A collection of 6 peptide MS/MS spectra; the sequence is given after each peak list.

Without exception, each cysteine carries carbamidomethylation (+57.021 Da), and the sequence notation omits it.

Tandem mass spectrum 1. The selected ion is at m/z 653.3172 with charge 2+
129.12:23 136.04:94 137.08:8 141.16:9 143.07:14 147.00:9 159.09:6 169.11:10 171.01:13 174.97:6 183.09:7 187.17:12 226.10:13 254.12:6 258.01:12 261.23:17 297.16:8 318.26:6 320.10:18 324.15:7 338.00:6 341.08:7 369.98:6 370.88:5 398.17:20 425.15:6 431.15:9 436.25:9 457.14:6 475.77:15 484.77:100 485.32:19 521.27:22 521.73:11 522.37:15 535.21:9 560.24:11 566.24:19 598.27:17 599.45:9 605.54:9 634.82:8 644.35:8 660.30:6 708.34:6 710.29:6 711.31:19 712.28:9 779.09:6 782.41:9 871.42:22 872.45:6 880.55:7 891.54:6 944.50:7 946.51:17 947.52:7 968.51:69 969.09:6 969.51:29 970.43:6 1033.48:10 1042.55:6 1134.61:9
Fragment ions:
- y1-18, 129.12
- imm Y, 136.04
- a2 or y1, 147.00
- b2, 174.97
- y2-17, 187.17
- y3, 261.23
- b3-18, 320.10
- b3, 338.00
- y4, 398.17
- y8(2+), 436.25
- y9(2+), 484.77
- y10(2+), 566.24
- y6, 598.27
- y6 13C, 599.45
- precursor-18(2+), 644.35
- b6, 708.34
- y7, 711.31
- y7 13C, 712.28
- y8, 871.42
- y8 13C, 872.45
- y9, 968.51
Peptide candidates:
- SSYPCLSLHGGK, probability 99%
Modifications: only the fixed ones; Precursor mass error: +1.2 ppm; Bond coverage: 7 of 11; Measured neutral mass: 1304.620 Da

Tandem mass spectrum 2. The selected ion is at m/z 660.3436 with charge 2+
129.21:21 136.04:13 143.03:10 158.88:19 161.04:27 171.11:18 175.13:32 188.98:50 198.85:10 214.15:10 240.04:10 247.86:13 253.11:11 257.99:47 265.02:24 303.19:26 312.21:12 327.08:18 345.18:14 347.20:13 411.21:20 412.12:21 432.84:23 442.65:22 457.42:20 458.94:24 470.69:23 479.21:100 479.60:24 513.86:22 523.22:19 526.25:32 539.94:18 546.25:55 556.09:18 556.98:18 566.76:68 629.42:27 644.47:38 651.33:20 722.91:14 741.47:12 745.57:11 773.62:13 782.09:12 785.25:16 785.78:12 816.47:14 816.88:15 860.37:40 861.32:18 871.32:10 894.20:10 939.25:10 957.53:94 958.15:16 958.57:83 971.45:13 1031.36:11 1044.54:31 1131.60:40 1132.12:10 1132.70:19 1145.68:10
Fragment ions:
- a2, 161.04
- b2-18, 171.11
- y1, 175.13
- b2, 188.98
- y2, 303.19
- b4-18, 345.18
- y8(2+), 479.21
- y10(2+), 566.76
- y5, 644.47
- precursor-18(2+), 651.33
- y7, 860.37
- y7 13C, 861.32
- y8, 957.53
- y9, 1044.54
- y10, 1131.60
- b11, 1145.68
Peptide candidates:
- STSSPSEEIVKR, probability 99%
Modifications: none; Precursor mass error: -0.2 ppm; Bond coverage: 7 of 11; Measured neutral mass: 1318.673 Da

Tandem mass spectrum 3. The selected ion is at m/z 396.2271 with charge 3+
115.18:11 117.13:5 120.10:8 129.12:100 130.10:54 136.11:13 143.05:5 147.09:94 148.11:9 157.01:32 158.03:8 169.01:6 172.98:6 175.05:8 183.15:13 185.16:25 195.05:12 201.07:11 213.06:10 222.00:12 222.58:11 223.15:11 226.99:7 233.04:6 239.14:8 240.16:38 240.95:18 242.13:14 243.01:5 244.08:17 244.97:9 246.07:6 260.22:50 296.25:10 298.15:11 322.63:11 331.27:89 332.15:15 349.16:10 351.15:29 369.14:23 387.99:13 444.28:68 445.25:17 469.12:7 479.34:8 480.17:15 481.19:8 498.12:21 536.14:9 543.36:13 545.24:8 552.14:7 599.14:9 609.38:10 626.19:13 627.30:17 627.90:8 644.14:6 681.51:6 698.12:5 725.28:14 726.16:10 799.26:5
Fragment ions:
- y1-18 or b2(2+), 129.12
- y1, 147.09
- b2-18, 239.14
- b2-17, 240.16
- y2, 260.22
- b5(2+), 322.63
- y3, 331.27
- b3-17, 369.14
- y4, 444.28
- y4 13C, 445.25
- y5, 543.36
- b5, 644.14
Peptide candidates:
- QKEEEVLALK, probability 99%
Modifications: none; Precursor mass error: -0.9 ppm; Bond coverage: 5 of 9; Measured neutral mass: 1185.659 Da

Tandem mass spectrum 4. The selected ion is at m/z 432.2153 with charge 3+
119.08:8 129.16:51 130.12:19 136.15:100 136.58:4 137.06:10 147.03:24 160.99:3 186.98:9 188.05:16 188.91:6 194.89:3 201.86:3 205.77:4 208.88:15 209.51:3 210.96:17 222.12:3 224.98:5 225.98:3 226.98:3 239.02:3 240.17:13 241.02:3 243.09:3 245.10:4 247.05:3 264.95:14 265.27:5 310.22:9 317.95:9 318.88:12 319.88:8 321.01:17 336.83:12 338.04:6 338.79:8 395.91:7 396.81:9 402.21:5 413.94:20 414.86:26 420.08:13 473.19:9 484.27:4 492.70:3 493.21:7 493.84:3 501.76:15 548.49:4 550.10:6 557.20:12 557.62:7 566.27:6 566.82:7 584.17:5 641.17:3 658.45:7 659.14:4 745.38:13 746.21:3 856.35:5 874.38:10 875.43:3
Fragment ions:
- y1-18, 129.16
- imm Y, 136.15
- y1, 147.03
- y2 or b5-18(2+), 310.22
- b6-18(2+), 338.79
- y3, 473.19
- y8(2+), 501.76
- y9-18(2+), 557.20
- y5, 658.45
- y6, 745.38
- y6 13C, 746.21
- y7-18, 856.35
- y7, 874.38
- y7 13C, 875.43
Peptide candidates:
- YEKESGKYYK, probability 99%
Modifications: none; Precursor mass error: -0.0 ppm; Bond coverage: 6 of 9; Measured neutral mass: 1293.624 Da

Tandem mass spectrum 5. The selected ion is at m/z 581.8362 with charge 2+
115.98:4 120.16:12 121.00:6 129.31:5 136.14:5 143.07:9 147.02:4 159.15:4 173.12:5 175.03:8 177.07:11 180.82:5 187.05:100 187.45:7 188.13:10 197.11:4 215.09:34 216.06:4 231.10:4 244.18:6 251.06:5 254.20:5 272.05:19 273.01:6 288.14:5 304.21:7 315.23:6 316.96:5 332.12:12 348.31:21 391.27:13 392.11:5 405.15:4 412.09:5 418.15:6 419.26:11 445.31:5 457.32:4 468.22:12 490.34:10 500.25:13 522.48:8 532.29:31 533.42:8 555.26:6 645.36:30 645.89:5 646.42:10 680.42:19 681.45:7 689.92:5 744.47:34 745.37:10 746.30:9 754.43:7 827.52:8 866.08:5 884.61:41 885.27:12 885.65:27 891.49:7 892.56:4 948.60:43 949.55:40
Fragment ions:
- imm F, 120.16
- y1, 175.03
- a2, 187.05
- b2-18, 197.11
- b2, 215.09
- a3, 244.18
- b3-18, 254.20
- b3, 272.05
- y2, 288.14
- a4, 391.27
- y3-17, 418.15
- b4, 419.26
- a5, 490.34
- b5-18, 500.25
- y4, 532.29
- y4 13C, 533.42
- y5, 645.36
- y6, 744.47
- y6 13C, 745.37
- y7, 891.49
- y7 13C, 892.56
- y8, 948.60
Peptide candidates:
- TLGFVLPM[Oxidation]LR, probability 99%
Modifications: oxidation on M8; Precursor mass error: -0.1 ppm; Bond coverage: 7 of 9; Measured neutral mass: 1161.658 Da

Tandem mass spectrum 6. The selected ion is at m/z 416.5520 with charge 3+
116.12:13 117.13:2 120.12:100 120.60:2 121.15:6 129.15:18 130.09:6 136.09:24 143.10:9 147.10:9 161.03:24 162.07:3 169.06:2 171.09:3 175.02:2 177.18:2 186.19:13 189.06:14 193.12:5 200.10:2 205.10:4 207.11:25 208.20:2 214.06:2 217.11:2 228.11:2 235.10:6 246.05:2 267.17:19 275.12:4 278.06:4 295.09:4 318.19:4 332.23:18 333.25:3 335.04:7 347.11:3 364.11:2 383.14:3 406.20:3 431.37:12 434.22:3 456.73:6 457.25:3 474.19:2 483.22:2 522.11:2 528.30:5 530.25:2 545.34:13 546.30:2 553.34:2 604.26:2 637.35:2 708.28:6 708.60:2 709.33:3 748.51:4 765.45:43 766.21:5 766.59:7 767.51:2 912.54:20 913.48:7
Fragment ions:
- imm F, 120.12
- y1-18, 129.15
- imm Y, 136.09
- y1, 147.10
- a2, 161.03
- b2-18, 171.09
- b2, 189.06
- y2, 275.12
- b3-18, 318.19
- y3, 332.23
- y4, 431.37
- y8(2+), 456.73
- b4, 483.22
- y5-17, 528.30
- y9(2+), 530.25
- y5, 545.34
- y5 13C, 546.30
- y7, 765.45
- y8, 912.54
- y8 13C, 913.48
Peptide candidates:
- TSFFGYNVGKK, probability 99%
Modifications: none; Precursor mass error: -0.4 ppm; Bond coverage: 8 of 10; Measured neutral mass: 1246.634 Da

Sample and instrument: The sample was taken from Arabidopsis thaliana. Digestion protease: trypsin. The mass spectrometer used for acquisition was Orbitrap Fusion. MS2 resolution: low (0.5 m/z tolerance).